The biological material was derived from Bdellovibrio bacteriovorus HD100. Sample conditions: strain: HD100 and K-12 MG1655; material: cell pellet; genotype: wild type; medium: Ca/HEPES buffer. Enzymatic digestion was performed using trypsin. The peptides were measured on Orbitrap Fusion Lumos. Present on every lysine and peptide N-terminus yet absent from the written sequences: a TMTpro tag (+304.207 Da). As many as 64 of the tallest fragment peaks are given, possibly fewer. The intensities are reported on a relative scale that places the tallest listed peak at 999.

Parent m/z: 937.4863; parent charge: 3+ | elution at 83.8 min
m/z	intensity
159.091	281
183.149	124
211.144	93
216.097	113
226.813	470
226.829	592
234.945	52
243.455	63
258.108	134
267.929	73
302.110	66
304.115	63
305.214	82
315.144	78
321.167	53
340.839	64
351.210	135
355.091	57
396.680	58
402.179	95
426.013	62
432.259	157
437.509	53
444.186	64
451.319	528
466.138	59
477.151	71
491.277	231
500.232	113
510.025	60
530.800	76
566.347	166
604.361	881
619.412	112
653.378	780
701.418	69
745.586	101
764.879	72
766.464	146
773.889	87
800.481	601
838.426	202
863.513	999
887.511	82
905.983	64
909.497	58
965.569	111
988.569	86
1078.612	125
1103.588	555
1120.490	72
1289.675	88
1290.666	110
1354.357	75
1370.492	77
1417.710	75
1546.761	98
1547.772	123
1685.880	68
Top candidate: GELPVSTDWQEWNTPISDK, 99%
Modifications: only the fixed ones | Molecular formula: C114[13C]14H194N26[15N]4O40 | Theoretical neutral mass: 2809.4420 Da | Mass error: -1.7 ppm | Intensity explained: 70% | Cleavages seen: 16 of 18 | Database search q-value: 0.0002 | Neutral mass: 2809.437 Da | Residues the ladder does not order: G1-E2, N13-T14
Interpreted peaks:
159.091	281	immonium W
183.149	124	internal-LP-CO
211.144	93	internal-LP
216.097	113	internal-NT
226.813	470	?
226.829	592	?
234.945	52	?
243.455	63	?
258.108	134	internal-QE
267.929	73	?
302.110	66	internal-DW
304.115	63	internal-STD
305.214	82	cleaved tag
315.144	78	internal-WQ
321.167	53	?
340.839	64	?
351.210	135	?
355.091	57	?
396.680	58	?
402.179	95	internal-WNT
426.013	62	?
432.259	157	y(5)++
437.509	53	?
444.186	64	internal-WQE
451.319	528	y(1)
466.138	59	?
477.151	71	?
491.277	231	b(2)
500.232	113	internal-PVSTD
510.025	60	?
530.800	76	y(7)-H2O++
566.347	166	y(2)
604.361	881	b(3)
619.412	112	?
653.378	780	y(3)
701.418	69	b(4)
745.586	101	?
764.879	72	?
766.464	146	y(4)
773.889	87	?
800.481	601	b(5)
838.426	202	?
863.513	999	y(5)
887.511	82	b(6)
905.983	64	?
909.497	58	?
965.569	111	?
988.569	86	b(7)
1078.612	125	y(7)
1103.588	555	b(8)
1120.490	72	?
1289.675	88	b(9)
1290.666	110	?
1354.357	75	?
1370.492	77	?
1417.710	75	b(10)
1546.761	98	b(11)
1547.772	123	b(11) isotope
1685.880	68	?